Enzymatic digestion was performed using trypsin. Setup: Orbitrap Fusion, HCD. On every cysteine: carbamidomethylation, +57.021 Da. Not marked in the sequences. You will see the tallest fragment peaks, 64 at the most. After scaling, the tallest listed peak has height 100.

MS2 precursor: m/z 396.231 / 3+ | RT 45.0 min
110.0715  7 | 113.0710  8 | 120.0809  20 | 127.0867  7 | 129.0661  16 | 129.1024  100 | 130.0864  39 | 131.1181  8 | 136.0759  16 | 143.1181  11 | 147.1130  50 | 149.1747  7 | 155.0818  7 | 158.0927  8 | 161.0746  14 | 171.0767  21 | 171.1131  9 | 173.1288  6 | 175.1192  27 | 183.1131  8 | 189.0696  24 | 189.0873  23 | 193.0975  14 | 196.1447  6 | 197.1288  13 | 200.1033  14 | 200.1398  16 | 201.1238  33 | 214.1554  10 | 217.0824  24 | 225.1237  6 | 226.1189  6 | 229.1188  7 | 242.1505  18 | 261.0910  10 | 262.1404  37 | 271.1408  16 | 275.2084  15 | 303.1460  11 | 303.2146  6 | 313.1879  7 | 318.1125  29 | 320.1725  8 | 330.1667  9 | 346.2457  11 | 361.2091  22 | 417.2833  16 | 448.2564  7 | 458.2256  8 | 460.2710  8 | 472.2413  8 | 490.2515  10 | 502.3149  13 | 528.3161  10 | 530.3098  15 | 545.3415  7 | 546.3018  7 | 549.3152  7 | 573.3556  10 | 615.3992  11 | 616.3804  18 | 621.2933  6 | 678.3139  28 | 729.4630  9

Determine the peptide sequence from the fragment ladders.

The precursor ion at m/z 396.231 carries charge 3+, so its neutral mass is 1185.671 Da.

The y ions, taken from the C-terminus, build up from water plus a proton (19.018):
y1 147.1130: +128.0952 = K
y2 275.2084: +128.0954 = K
y3 346.2457: +71.0373 = A
y4 417.2833: +71.0376 = A
y5 545.3415: +128.0582 = Q
y6 616.3804: +71.0389 = A
y7 729.4630: +113.0826 = L/I
Delta mass, final y ion to intact peptide (MH+): 457.22 = residues not identified by this step

For the b series, read from the N-terminus and start from a proton (1.007):
b2 217.0824: +216.0751 = a gap consistent with D + T, or E + S
b3 330.1667: +113.0843 = L/I
b4 458.2256: +128.0589 = Q

These steps get as far as <216.0751>LQLAQAAKK, leaving the gaps open. L stands for leucine or isoleucine, which have the same mass.

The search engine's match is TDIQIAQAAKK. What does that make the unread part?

216.0751: TD, 216.075 by calculation
Its calculated mass is 1185.672 Da, and the precursor gives 1185.671.

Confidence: very high
Peak labels:
129.1024 → y1-18
147.1130 → y1
130.0864 → y1-17
217.0824 → b2
189.0873 → a2
616.3804 → y6
271.1408 → AQA internal
417.2833 → y4
275.2084 → y2
346.2457 → y3
528.3161 → y5-17
729.4630 → y7
330.1667 → b3
458.2256 → b4
545.3415 → y5
313.1879 → QIA internal
Looks chimeric with: LGMEVDK, 2+, precursor 396.20. Ions: b2 171.1131, y2 262.1404, y3 361.2091, y4 490.2515, y5 621.2933, y6 678.3139